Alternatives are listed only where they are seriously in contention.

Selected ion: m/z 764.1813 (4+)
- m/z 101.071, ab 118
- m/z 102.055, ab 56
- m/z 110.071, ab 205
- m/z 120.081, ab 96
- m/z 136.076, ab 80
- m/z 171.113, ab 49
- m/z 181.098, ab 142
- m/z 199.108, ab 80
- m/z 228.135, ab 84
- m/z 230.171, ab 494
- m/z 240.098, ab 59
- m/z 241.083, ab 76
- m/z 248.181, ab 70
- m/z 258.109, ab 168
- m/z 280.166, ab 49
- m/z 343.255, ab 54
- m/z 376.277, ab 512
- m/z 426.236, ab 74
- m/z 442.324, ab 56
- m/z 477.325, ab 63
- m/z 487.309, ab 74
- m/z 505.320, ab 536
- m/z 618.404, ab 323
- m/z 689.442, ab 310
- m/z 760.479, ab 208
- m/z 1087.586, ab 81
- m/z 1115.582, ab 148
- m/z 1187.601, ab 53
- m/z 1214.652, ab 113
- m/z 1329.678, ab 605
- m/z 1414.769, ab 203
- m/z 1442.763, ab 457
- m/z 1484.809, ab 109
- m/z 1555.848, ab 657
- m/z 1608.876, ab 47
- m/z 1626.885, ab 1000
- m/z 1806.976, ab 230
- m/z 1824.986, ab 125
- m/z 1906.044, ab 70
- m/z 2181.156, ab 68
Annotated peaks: 376.277 is y1, 505.320 is y2, 618.404 is y3, 689.442 is y4, 760.479 is y5, 1115.582 is b10, 1214.652 is b11, 1329.678 is b12, 1442.763 is b13, 1555.848 is b14, 1626.885 is b15, 1824.986 is b17, 2181.156 is b20, 487.309 is y2-H2O, 1608.876 is b15-H2O, 1806.976 is b17-H2O, 1906.044 is b18-H2O, 1087.586 is a10, 1414.769 is a13, 171.113 is internal-PT-CO, 181.098 is internal-PT-H2O, 199.108 is internal-PT, 228.135 is internal-VQ, 240.098 is internal-QE-H2O, 258.109 is internal-QE, 426.236 is internal-PTVQ, 101.071 is imm Q, 102.055 is imm E, 110.071 is imm H, 136.076 is imm Y, 230.171 is whole tag
Top candidate: AAGGGSYK(tmt)GHVDILAPTVQELAALEK(tmt)
Confidence: 0.99
Molecular formula: C131[13C]8H227N33[15N]2O41
Calculated mass: 3052.6963 Da
Precursor mass error: -0.1 ppm
Bonds covered: 13 of 25
Stretches of unproven order: A1-H10, P16-T17, V18-E20

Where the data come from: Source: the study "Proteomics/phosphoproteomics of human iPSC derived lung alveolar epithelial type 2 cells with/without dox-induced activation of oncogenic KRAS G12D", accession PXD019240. Origin (species): Homo sapiens. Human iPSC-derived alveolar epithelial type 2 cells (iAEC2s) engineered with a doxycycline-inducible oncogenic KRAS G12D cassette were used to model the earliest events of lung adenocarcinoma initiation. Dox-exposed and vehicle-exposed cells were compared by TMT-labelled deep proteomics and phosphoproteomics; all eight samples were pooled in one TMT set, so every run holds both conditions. Conditions of this sample: strain: iPSC line with NKX2-1 GFP and SFTPC tdTomato reporters; material: iPSC-derived alveolar epithelial type 2 cells; genotype: doxycycline-inducible KRAS G12D in AAVS1; extract: whole proteome; tmt mix: doxycycline vs vehicle. Proteolytic enzyme: trypsin. Measurements were performed with Q Exactive HF-X as the instrument. Fragment peaks have been charge-reduced to 1+ wherever their charge could be determined.